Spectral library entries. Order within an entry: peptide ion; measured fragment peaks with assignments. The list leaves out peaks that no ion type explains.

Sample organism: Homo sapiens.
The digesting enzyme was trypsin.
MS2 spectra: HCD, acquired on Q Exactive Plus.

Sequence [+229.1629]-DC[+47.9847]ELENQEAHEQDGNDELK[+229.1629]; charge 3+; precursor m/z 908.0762
```
209.103 / 138 = int(AH)
227.065 / 99 = int(DE-H2O)
230.169 / 608 = cleaved tag
243.108 / 128 = int(NQ)
245.076 / 68 = int(DE)
258.107 / 68 = int(QE)
267.108 / 158 = int(HE)
338.144 / 141 = int(EAH)
345.195 / 531 = b1
372.149 / 88 = int(ENQ)
376.274 / 756 = y1
489.358 / 335 = y2
496.189 / 407 = b2
510.193 / 91 = int(HEQD)
597.236 / 366 = a3
600.389 / 110 = y3-H2O
618.400 / 406 = y3
625.231 / 999 = b3
698.834 / 62 = y10-NH3++
707.342 / 222 = y10++
733.426 / 209 = y4
738.314 / 70 = b4
742.858 / 77 = y11++
847.470 / 82 = y5
862.898 / 68 = y13-NH3++
904.490 / 656 = y6
1019.516 / 379 = y7
1040.985 / 71 = y16-NH3++
1049.492 / 147 = y16++
1129.565 / 106 = y8-H2O
1130.548 / 257 = y8-NH3
1147.573 / 266 = y8
1258.608 / 148 = y9-H2O
1276.618 / 360 = y9
1413.675 / 181 = y10
1484.709 / 88 = y11
```
Conf.: very likely

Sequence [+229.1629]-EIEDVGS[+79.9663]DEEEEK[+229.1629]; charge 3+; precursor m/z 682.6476
```
230.169 / 201 = cleaved tag
231.097 / 28 = int(EE-CO)
241.081 / 93 = int(EE-H2O)
245.076 / 28 = int(ED)
259.091 / 49 = int(EE)
331.216 / 45 = a1
359.211 / 87 = b1
376.273 / 298 = y1
444.300 / 23 = a2
472.295 / 104 = b2
487.305 / 65 = y2-H2O
505.316 / 323 = y2
601.336 / 141 = b3
616.348 / 88 = y3-H2O
634.358 / 264 = y3
698.353 / 51 = b4-H2O
716.363 / 999 = b4
745.390 / 69 = y4-H2O
763.400 / 148 = y4
787.435 / 41 = a5
815.431 / 318 = b5
872.452 / 42 = b6
874.431 / 38 = y5-H2O
892.443 / 34 = y5
941.474 / 35 = b7-H3PO4
1056.499 / 109 = b8-H3PO4
1185.542 / 38 = b9-H3PO4
```
Conf.: near certain

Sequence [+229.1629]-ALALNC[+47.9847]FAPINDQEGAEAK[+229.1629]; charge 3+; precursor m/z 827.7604
```
120.081 / 322 = imm. F
183.149 / 506 = int(PI-CO)
211.144 / 195 = int(PI)
230.077 / 116 = int(ND)
230.170 / 498 = cleaved tag
240.098 / 36 = int(QE-H2O)
244.092 / 75 = int(DQ)
258.108 / 73 = int(QE)
273.212 / 143 = a1
301.207 / 484 = b1
325.186 / 199 = int(PIN)
358.135 / 95 = int(NDQ)
376.274 / 654 = y1
386.295 / 133 = a2
414.290 / 999 = b2
440.213 / 300 = int(PIND)
447.312 / 776 = y2
457.333 / 61 = a3
485.328 / 838 = b3
487.177 / 42 = int(NDQE)
558.344 / 75 = y3-H2O
568.271 / 68 = int(PINDQ)
576.354 / 459 = y3
598.411 / 459 = b4
647.391 / 177 = y4
684.459 / 41 = a5
686.402 / 45 = y5-H2O
697.314 / 60 = int(PINDQE)
704.413 / 936 = y5
712.454 / 555 = b5
815.445 / 118 = y6-H2O
833.455 / 371 = y6
846.421 / 63 = b6-NH3
863.448 / 184 = b6
944.486 / 151 = y7-NH3
961.513 / 111 = y7
1076.539 / 142 = y8
1173.556 / 49 = y9-NH3
1190.582 / 141 = y9
1400.717 / 43 = y11
```
Conf.: very likely

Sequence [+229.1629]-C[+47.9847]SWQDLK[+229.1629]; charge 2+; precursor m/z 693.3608
```
230.170 / 910 = cleaved tag
244.093 / 22 = int(QD)
359.248 / 26 = y1-NH3
376.275 / 771 = y1
381.163 / 620 = b1
440.200 / 78 = a2
450.184 / 94 = b2-H2O
468.195 / 378 = b2
489.359 / 999 = y2
586.375 / 29 = y3-H2O
604.385 / 545 = y3
626.279 / 264 = a3
636.265 / 35 = b3-H2O
654.273 / 38 = b3
714.433 / 80 = y4-H2O
715.417 / 234 = y4-NH3
732.444 / 467 = y4
782.332 / 50 = b4
897.358 / 44 = b5
901.496 / 22 = y5-NH3
918.523 / 353 = y5
987.544 / 67 = y6-H2O
988.529 / 76 = y6-NH3
1005.554 / 570 = y6
```
Conf.: very likely